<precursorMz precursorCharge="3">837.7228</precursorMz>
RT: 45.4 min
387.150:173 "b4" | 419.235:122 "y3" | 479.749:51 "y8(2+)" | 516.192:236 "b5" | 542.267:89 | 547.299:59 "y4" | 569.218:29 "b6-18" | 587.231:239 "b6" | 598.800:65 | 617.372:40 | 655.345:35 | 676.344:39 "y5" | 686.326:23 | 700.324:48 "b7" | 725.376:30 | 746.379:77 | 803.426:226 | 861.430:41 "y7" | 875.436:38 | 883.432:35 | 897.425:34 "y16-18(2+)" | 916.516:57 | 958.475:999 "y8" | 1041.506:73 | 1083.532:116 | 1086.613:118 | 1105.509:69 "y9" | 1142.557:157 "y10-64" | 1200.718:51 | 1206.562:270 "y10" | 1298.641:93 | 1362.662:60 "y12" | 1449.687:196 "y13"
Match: [Formyl]-SAAEEALQSFSGVTM[Oxidation]PNAEQPFR (confidence 0.75) / S[Formyl]AAEEALQSFSGVTM[Oxidation]PNAEQPFR (confidence 0.10)
Positional isomers that this scan does not fully resolve.
Neutral mass: 2510.147 Da

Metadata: The biological source of the sample is Arabidopsis thaliana. The sample: material: rosette leaf, StrepTactin affinity eluate. Protease for the digest: trypsin. The mass spectrometer used for acquisition was Q Exactive.